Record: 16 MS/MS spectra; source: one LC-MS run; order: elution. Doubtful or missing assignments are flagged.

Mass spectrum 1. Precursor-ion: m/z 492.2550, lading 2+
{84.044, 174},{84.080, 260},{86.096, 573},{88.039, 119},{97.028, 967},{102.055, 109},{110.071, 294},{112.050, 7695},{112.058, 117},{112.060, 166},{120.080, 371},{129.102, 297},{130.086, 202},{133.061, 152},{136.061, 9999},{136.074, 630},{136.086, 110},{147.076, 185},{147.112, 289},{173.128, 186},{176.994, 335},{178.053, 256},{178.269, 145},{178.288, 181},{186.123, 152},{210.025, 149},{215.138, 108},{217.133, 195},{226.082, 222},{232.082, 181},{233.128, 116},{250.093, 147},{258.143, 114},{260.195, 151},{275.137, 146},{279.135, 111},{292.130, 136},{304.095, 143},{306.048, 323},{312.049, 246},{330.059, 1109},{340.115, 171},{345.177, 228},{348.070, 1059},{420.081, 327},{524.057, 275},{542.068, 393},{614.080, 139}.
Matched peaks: nothing assigned
Match: none found

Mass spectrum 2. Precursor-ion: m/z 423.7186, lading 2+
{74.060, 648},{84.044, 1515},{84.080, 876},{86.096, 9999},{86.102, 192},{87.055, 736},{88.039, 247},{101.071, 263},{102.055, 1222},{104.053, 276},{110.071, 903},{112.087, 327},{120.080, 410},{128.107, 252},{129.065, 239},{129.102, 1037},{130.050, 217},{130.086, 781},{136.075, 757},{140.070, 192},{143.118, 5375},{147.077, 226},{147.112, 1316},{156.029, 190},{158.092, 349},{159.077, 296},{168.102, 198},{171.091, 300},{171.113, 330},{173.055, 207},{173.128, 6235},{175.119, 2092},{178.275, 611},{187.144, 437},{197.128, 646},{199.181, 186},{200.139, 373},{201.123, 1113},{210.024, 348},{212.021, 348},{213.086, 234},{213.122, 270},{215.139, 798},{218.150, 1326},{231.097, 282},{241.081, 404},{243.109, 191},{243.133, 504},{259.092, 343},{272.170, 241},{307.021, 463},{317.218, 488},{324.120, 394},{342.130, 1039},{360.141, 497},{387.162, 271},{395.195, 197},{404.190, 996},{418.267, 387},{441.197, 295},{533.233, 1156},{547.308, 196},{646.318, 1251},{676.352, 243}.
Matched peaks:
- 175.119: y(1)
- 404.190: y(3)
- 533.233: y(4)
- 646.318: y(5)
- 201.123: b(2)
- 158.092: y(1)-NH3
- 387.162: y(3)-NH3
- 173.128: a(2)
- 215.139: internal LE-CO
- 243.133: internal LE
- 84.044: immonium E-H2O
- 86.096: immonium L/I
- 87.055: immonium N
- 88.039: immonium D
- 102.055: immonium E
- 112.087: immonium R-NH3
Match: SLLENDR, probability 90%
Backbone bonds with an ion: 4 of 6; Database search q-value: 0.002; Order taken from the database: S1-L2, N5-D6

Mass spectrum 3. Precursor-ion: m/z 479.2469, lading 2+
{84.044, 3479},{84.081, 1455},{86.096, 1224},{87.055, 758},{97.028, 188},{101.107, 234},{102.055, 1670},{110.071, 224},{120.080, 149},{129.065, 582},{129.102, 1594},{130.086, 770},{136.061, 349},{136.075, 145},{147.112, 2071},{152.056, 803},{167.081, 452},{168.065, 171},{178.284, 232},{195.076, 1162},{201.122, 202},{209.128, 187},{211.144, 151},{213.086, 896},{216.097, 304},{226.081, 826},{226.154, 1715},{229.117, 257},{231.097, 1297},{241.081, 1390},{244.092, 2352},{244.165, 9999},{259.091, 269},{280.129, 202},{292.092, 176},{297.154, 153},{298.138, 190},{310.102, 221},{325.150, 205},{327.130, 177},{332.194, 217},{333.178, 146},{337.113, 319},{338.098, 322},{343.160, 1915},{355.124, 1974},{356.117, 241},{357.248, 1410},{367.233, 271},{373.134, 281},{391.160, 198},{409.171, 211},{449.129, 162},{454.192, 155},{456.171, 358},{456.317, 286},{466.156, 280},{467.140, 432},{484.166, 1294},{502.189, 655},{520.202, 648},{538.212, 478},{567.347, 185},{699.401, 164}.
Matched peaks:
- 147.112: y(1)
- 244.165: y(2)
- 357.248: y(3)
- 456.317: y(4)
- 699.401: y(6)
- 259.091: b(2)
- 373.134: b(3)
- 129.102: y(1)-H2O
- 130.086: y(1)-NH3
- 226.154: y(2)-H2O
- 567.347: y(5)-H2O
- 241.081: b(2)-H2O
- 355.124: b(3)-H2O
- 484.166: b(4)-H2O
- 102.055: a(1)
- 231.097: a(2)
- 201.122: internal EV-CO
- 211.144: internal IP
- 216.097: internal EN-CO
- 226.081: internal EN-H2O
- 229.117: internal EV
- 244.092: internal EN
- 325.150: internal NEV-H2O
- 343.160: internal NEV
- 84.044: immonium E-H2O
- 84.081: immonium K-NH3
- 86.096: immonium L/I
- 87.055: immonium N
- 101.107: immonium K
Match: EENEVIPK, probability 99%
Backbone bonds with an ion: 6 of 7; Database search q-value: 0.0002; Order taken from the database: none

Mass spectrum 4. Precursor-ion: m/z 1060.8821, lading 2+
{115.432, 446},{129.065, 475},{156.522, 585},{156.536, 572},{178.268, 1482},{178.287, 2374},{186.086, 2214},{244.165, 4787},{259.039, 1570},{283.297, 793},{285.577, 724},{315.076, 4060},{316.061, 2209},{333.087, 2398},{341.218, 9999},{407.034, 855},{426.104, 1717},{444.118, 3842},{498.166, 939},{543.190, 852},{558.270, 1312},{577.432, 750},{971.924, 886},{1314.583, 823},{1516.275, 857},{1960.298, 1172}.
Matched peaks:
- 244.165: y(2)
- 341.218: y(3)
- 558.270: y(5)
- 259.039: b(2)
- 316.061: b(3)
- 444.118: b(4)
- 543.190: b(5)
- 426.104: b(4)-H2O
- 186.086: internal GQ
Match: C(pyrocam)DGQVDC(cam)DNGSDEQGC(cam)PPK, probability 40%

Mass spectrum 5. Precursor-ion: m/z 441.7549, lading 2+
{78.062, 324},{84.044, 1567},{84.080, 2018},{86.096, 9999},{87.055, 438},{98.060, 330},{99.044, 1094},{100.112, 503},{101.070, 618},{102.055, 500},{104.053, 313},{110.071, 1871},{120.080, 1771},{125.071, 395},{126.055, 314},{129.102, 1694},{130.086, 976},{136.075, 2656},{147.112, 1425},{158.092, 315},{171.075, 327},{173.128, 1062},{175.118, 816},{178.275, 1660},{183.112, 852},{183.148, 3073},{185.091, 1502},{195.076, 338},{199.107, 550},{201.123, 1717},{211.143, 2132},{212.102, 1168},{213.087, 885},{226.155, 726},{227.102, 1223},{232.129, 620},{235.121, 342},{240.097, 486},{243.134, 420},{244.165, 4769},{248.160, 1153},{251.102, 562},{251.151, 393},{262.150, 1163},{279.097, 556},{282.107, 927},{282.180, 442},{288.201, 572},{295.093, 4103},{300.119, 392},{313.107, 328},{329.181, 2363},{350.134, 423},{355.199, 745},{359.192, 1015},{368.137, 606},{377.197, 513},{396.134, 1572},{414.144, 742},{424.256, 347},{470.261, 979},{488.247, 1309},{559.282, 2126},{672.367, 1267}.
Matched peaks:
- 175.118: y(1)
- 262.150: y(2)
- 488.247: y(4)
- 559.282: y(5)
- 672.367: y(6)
- 211.143: b(2)
- 158.092: y(1)-NH3
- 183.148: a(2)
- 282.180: internal PLA
- 84.044: immonium E-H2O
- 86.096: immonium L/I
- 102.055: immonium E
Match: LPLAPESR, probability 75%

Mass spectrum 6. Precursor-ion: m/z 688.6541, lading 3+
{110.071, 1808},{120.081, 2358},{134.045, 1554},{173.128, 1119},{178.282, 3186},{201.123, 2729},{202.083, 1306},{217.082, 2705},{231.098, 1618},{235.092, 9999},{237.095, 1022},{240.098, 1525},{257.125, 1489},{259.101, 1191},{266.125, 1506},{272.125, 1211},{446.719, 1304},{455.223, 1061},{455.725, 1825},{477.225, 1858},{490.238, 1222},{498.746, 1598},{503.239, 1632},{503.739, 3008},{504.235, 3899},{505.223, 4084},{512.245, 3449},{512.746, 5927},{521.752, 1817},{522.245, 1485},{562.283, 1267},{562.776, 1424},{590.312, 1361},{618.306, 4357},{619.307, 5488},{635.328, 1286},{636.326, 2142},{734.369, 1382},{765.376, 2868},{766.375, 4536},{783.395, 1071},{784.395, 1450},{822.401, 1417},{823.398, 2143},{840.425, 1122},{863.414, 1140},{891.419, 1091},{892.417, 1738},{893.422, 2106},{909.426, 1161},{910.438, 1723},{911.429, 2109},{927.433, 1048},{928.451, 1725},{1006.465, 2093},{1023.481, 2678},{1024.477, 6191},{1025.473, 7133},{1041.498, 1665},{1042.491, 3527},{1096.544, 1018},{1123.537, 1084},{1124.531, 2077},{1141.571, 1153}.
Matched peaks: nothing assigned
Match: none found

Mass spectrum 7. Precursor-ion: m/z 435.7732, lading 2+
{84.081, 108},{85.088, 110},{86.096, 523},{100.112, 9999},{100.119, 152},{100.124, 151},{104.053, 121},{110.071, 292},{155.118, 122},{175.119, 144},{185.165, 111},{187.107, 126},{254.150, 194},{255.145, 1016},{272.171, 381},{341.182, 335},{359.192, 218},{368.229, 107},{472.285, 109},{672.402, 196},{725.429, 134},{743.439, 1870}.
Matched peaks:
- 185.165: a(2)
- 86.096: immonium L/I
Match: VLSSIRVP, probability 45%

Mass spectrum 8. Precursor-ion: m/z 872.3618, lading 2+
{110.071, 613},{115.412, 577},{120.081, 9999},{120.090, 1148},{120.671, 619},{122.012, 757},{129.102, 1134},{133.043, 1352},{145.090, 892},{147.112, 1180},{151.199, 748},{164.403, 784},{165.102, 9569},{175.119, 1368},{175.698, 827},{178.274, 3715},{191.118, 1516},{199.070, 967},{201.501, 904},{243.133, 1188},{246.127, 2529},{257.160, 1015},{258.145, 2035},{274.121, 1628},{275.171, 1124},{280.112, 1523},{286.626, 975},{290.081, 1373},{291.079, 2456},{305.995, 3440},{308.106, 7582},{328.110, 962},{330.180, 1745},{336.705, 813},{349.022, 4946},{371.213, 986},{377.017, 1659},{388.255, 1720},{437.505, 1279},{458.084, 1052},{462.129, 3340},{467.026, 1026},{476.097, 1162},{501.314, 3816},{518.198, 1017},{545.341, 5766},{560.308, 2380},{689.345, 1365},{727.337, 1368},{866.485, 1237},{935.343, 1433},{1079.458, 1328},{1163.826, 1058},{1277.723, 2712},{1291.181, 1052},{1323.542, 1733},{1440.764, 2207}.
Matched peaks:
- 147.112: y(1)
- 275.171: y(2)
- 388.255: y(3)
- 560.308: y(5)
- 689.345: y(6)
- 1079.458: y(9)
- 1323.542: y(11)
- 308.106: b(2)
- 129.102: y(1)-H2O
- 257.160: y(2)-H2O
- 258.145: y(2)-NH3
- 280.112: a(2)
- 462.129: internal C(cam)EGD
- 120.081: immonium F
- 133.043: immonium C(cam)
Match: FC(cam)LEDTEC(cam)EGDIQK, probability 99%
Backbone bonds with an ion: 8 of 13; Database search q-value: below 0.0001; Order taken from the database: F1-C2, E4-D5, T6-C8, G10-D11

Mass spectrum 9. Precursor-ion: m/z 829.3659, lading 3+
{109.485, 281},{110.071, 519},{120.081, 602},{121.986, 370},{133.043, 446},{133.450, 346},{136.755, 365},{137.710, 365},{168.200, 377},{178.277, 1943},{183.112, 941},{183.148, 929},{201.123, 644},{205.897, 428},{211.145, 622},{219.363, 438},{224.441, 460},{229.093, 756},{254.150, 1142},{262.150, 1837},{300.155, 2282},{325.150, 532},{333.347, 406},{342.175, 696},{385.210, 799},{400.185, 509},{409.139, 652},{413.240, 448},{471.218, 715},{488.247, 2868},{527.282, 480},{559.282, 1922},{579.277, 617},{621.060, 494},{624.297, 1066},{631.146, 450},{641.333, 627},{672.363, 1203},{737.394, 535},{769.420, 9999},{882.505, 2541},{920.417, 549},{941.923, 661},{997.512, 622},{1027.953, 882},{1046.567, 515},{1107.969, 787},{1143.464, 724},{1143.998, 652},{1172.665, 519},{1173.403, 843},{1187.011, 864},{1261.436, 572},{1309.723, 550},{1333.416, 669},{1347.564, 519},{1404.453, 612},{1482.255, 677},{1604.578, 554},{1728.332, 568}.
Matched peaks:
- 262.150: y(2)
- 488.247: y(4)
- 559.282: y(5)
- 672.363: y(6)
- 769.420: y(7)
- 385.210: y(7)++
- 882.505: y(8)
- 997.512: y(9)
- 920.417: y(17)++
- 1027.953: y(20)++
- 1107.969: y(21)++
- 1187.011: y(23)++
- 201.123: b(2)
- 1604.578: b(16)
- 471.218: y(4)-NH3
- 183.112: b(2)-H2O
- 254.150: b(3)-H2O
- 183.148: internal LP-CO
- 211.145: internal LP
- 133.043: immonium C(cam)
Match: LSAC(cam)GSAC(cam)QGTEGSTDLPLAPESR and a sodium ion in place of a proton (+21.982 Da), position not fixed by the fragments, probability 90%

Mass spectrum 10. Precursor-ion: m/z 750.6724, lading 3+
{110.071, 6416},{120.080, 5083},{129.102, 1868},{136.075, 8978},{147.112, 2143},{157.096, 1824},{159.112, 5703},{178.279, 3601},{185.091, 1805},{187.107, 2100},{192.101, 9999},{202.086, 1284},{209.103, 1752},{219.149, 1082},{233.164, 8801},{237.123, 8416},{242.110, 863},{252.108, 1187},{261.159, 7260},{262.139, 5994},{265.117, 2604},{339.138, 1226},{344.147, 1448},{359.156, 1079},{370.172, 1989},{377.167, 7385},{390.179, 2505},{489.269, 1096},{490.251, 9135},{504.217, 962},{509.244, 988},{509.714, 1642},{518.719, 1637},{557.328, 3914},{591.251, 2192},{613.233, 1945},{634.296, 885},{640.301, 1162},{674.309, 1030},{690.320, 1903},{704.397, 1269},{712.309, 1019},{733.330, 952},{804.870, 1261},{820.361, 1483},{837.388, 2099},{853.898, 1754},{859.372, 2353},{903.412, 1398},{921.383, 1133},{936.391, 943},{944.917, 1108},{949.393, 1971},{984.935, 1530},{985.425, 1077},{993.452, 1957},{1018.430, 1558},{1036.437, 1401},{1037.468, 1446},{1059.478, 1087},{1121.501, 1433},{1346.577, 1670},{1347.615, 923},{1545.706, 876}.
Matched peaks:
- 390.179: y(3)
- 504.217: y(4)
- 591.251: y(5)
- 690.320: y(6)
- 837.388: y(7)
- 1346.577: y(12)
- 1545.706: y(15)
- 944.917: y(19)++
- 993.452: y(20)++
- 265.117: b(2)
- 634.296: b(6)
- 820.361: y(7)-NH3
- 984.935: y(20)-NH3++
- 237.123: a(2)
- 339.138: internal SNH
- 370.172: internal PSGQ
- 110.071: immonium H
- 120.080: immonium F
- 136.075: immonium Y
Match: YTPSGQAGAAASESLFVSNHAY plus a sodium ion in place of a proton (+21.982 Da), site not determined, probability 40%

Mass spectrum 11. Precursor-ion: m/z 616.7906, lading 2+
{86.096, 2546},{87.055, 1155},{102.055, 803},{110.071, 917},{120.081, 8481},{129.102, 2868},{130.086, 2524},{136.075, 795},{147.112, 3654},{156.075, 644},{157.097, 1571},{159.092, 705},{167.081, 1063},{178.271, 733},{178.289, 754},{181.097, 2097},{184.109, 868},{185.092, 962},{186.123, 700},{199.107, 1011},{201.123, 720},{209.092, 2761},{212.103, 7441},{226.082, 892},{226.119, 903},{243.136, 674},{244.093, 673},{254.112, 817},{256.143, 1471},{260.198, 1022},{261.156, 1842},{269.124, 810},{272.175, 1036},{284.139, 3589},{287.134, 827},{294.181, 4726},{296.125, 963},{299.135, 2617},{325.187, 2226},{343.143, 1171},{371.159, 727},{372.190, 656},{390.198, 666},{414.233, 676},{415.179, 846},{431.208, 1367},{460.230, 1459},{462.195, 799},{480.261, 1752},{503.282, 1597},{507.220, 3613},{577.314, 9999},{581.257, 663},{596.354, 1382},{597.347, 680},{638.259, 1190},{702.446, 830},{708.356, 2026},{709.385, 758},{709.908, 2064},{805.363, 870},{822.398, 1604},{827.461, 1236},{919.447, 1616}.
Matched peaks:
- 147.112: y(1)
- 294.181: y(2)
- 480.261: y(3)
- 577.314: y(4)
- 708.356: y(5)
- 822.398: y(6)
- 919.447: y(7)
- 460.230: y(7)++
- 129.102: y(1)-H2O
- 130.086: y(1)-NH3
- 805.363: y(6)-NH3
- 209.092: b(2)-H2O
- 296.125: b(3)-H2O
- 507.220: b(5)-H2O
- 638.259: b(6)-H2O
- 102.055: a(1)
- 199.107: a(2)
- 157.097: internal PS-CO
- 167.081: internal PS-H2O
- 184.109: internal PN-CO
- 185.092: internal PS
- 212.103: internal PN
- 256.143: internal PW-CO
- 284.139: internal PW
- 299.135: internal SPN
- 343.143: internal PNM
- 415.179: internal MPW
- 431.208: internal PWF
- 87.055: immonium N
- 120.081: immonium F
- 159.092: immonium W
Match: EPSPNMPWFK, probability 99%
Backbone bonds with an ion: 7 of 9; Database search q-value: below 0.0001; Order taken from the database: E1-S3

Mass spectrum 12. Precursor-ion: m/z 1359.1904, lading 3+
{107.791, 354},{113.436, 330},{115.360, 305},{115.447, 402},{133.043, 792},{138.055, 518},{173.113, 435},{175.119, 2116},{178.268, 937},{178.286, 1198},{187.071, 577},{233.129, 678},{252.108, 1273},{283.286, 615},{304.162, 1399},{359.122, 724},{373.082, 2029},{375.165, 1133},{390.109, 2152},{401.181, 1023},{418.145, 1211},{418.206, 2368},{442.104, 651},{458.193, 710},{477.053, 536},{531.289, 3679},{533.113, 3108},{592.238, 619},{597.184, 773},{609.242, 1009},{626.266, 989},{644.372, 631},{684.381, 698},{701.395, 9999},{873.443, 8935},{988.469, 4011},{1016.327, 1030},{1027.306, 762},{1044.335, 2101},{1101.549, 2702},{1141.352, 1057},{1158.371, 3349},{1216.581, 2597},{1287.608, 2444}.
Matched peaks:
- 175.119: y(1)
- 304.162: y(2)
- 418.206: y(3)
- 531.289: y(4)
- 644.372: y(5)
- 701.395: y(6)
- 873.443: y(8)
- 988.469: y(9)
- 1101.549: y(10)
- 1216.581: y(11)
- 1287.608: y(12)
- 390.109: b(3)
- 1044.335: b(8)
- 1158.371: b(9)
- 401.181: y(3)-NH3
- 373.082: b(3)-NH3
- 533.113: b(4)-NH3
- 1027.306: b(8)-NH3
- 1141.352: b(9)-NH3
- 133.043: a(1)
- 187.071: internal AD
- 252.108: internal HN
- 359.122: internal GEGD
- 609.242: internal PYN(-nh3)HN
Match: C(cam)DNC(cam)PYN(-nh3)HNPDQADTDNNGEGDAC(cam)AADIDGDGILNER, probability 20%; else C(cam)DN(-nh3)C(cam)PYNHNPDQADTDNNGEGDAC(cam)AADIDGDGILNER, probability 15%
Localization is not certain.

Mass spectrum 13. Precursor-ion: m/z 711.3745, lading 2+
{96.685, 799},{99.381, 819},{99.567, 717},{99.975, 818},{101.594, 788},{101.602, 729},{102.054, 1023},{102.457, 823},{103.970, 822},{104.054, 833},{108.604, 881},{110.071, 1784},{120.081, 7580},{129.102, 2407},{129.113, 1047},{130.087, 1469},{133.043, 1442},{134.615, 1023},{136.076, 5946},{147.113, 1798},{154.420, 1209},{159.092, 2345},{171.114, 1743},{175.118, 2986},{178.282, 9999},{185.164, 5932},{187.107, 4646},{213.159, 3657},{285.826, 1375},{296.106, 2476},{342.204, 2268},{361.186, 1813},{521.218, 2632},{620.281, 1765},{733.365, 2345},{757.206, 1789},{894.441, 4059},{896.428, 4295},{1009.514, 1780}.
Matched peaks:
- 175.118: y(1)
- 361.186: y(3)
- 521.218: y(4)
- 620.281: y(5)
- 733.365: y(6)
- 896.428: y(7)
- 1009.514: y(8)
- 213.159: b(2)
- 342.204: b(3)
- 185.164: a(2)
- 102.054: immonium E
- 129.113: immonium R
- 133.043: immonium C(cam)
- 136.076: immonium Y
Match: LVEALYLVC(cam)GER, probability 99%
Backbone bonds with an ion: 9 of 11; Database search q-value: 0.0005; Order taken from the database: L1-V2, G10-E11

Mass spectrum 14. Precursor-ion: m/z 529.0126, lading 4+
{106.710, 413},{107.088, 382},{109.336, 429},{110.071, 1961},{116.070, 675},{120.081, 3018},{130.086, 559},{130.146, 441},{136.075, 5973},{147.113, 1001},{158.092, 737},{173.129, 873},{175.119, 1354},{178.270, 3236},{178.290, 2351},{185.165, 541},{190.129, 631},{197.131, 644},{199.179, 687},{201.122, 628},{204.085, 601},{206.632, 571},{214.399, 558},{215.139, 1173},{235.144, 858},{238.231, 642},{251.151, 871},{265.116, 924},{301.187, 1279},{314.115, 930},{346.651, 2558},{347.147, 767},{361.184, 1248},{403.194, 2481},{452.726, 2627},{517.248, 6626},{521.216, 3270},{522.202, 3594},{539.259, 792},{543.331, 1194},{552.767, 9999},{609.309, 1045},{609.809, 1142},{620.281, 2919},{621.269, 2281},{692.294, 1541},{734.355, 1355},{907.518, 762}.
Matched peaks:
- 175.119: y(1)
- 361.184: y(3)
- 521.216: y(4)
- 620.281: y(5)
- 251.151: b(2)
- 692.294: b(6)
- 346.651: b(6)++
- 403.194: b(7)++
- 452.726: b(8)++
- 517.248: b(9)++
- 552.767: b(10)++
- 609.309: b(11)++
- 158.092: y(1)-NH3
- 110.071: immonium H
- 136.075: immonium Y
- 609.809: b(11)++ M+1
Match: HLC(cam)GSHLVEALYLVC(cam)GER, probability 99%
Backbone bonds with an ion: 11 of 17; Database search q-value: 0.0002; Order taken from the database: H1-L2, C3-H6, Y12-L13, G16-E17

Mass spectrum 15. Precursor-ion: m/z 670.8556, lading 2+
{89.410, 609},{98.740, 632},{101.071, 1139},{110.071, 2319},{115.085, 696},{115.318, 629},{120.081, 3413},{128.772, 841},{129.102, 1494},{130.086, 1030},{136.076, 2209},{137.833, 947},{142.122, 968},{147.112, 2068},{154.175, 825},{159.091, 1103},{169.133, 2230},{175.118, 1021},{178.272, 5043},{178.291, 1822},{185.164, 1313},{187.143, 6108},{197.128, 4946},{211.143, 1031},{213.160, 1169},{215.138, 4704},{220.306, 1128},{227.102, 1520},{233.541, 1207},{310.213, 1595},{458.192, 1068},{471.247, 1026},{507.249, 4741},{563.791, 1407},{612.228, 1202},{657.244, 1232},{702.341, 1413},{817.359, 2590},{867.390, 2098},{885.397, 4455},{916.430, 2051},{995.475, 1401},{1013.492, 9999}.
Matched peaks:
- 147.112: y(1)
- 702.341: y(6)
- 817.359: y(7)
- 916.430: y(8)
- 1013.492: y(9)
- 507.249: y(9)++
- 563.791: y(10)++
- 215.138: b(2)
- 129.102: y(1)-H2O
- 130.086: y(1)-NH3
- 995.475: y(9)-H2O
- 197.128: b(2)-H2O
- 310.213: b(3)-H2O
- 187.143: a(2)
- 211.143: internal LP
- 120.081: immonium F
Match: ITLPVDFVTADK with a sodium ion in place of a proton (+21.982 Da); the site is not settled, probability 90%

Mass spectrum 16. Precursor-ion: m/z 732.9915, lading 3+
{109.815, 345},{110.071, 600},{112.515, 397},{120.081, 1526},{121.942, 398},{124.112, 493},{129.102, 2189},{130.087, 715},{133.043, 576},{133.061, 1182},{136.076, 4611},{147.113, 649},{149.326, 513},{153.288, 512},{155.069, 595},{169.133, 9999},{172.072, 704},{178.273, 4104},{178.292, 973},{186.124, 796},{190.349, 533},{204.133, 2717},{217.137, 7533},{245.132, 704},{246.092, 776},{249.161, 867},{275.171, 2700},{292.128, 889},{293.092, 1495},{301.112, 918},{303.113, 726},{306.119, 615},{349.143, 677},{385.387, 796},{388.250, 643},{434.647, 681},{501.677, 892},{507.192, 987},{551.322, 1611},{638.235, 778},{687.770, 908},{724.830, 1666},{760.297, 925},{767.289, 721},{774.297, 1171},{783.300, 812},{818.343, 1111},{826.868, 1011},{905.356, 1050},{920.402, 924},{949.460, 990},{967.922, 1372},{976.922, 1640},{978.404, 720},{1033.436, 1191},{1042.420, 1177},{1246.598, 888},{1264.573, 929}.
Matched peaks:
- 147.113: y(1)
- 204.133: y(2)
- 275.171: y(3)
- 388.250: y(4)
- 551.322: y(5)
- 1264.573: y(12)
- 826.868: y(16)++
- 976.922: y(19)++
- 245.132: b(2)
- 129.102: y(1)-H2O
- 130.087: y(1)-NH3
- 186.124: y(2)-H2O
- 1246.598: y(12)-H2O
- 724.830: y(14)-H2O++
- 818.343: y(16)-NH3++
- 967.922: y(19)-H2O++
- 1033.436: y(20)-H2O++
- 217.137: a(2)
- 172.072: internal NG
- 246.092: internal MN
- 301.112: internal NGE
- 303.113: internal MNG
- 120.081: immonium F
- 136.076: immonium Y
Match: IMNGEADAMSLDGGFVYIAGK with a calcium ion in place of two protons (+37.947 Da) (unlocalised), probability 40%

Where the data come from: organism=Homo sapiens. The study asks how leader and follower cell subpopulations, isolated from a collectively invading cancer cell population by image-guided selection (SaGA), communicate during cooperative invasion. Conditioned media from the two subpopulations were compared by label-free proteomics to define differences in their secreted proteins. Experimental condition: material: conditioned medium; strain: leader subpopulation. Cleavage enzyme: trypsin. Instrument: Thermo Orbitrap Fusion Lumos Tribrid (fragmentation by HCD).